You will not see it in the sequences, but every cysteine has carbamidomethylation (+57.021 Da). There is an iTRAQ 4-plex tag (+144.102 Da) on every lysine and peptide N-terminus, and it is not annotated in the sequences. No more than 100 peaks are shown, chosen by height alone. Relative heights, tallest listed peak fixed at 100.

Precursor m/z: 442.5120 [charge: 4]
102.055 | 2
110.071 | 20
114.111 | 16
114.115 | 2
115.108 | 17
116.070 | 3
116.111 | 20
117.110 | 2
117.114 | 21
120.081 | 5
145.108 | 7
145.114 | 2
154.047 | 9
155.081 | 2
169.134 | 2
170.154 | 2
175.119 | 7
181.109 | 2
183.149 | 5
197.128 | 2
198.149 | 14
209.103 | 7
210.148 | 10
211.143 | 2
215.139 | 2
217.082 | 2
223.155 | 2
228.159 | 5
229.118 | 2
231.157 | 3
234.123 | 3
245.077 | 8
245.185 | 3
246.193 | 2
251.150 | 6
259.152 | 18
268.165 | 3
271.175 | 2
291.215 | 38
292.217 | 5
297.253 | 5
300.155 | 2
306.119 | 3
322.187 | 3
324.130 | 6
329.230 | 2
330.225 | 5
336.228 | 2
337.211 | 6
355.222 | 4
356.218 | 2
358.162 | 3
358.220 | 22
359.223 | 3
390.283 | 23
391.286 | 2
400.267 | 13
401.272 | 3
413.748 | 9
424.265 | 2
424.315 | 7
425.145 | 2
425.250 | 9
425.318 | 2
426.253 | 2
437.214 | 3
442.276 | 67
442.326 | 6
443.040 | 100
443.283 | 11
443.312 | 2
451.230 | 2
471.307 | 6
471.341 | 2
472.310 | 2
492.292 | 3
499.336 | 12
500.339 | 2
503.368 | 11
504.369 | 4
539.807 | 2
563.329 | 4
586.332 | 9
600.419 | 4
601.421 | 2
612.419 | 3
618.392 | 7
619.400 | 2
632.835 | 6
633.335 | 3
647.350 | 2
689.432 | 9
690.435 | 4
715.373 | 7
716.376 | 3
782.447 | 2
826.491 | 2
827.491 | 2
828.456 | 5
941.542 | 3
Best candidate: NVLDELLHADLVK
How sure: 99%
PTMs: only the fixed ones
Formula: C74[13C]6H135N19[15N]2O23
Calculated mass: 1766.0182 Da
Bond coverage: 12 of 12
Source protein: EF-hand domain-containing family member B (Efhb, Q8CDU5)
Species: Mus musculus
Residues the ladder does not order: none
Peaks accounted for: 291.215 y1, 390.283 y2, 503.368 y3, 618.392 y4, 689.432 y5, 826.491 y6, 413.748 y6++, 259.152 b1, 358.220 b2, 471.307 b3, 586.332 b4, 715.373 b5, 828.456 b6, 941.542 b7, 539.807 b8++, 632.835 b10++, 231.157 a1, 330.225 a2, 181.109 internal HA-CO, 209.103 internal HA, 217.082 internal DE-CO, 223.155 internal LH-CO, 229.118 internal LD, 245.077 internal DE, 251.150 internal LH, 300.155 internal ADL, 322.187 internal LHA, 324.130 internal HAD, 356.218 internal ELL, 358.162 internal LDE, 437.214 internal LHAD, 102.055 immonium E, 110.071 immonium H, 145.108 cleaved tag, 114.111 tag reporter, 114.115 tag reporter, 115.108 tag reporter, 116.111 tag reporter, 117.110 tag reporter, 117.114 tag reporter, 292.217 y1 M+1, 359.223 b2 M+1, 391.286 y2 M+1, 472.310 b3 M+1, 504.369 y3 M+1, 619.400 y4 M+1, 633.335 b10++ M+1, 690.435 y5 M+1, 716.376 b5 M+1, 827.491 y6 M+1

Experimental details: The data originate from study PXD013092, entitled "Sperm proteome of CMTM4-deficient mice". In terms of species, the sample is from Mus musculus. The digestion used trypsin. What were the spectra measured on? Q Exactive.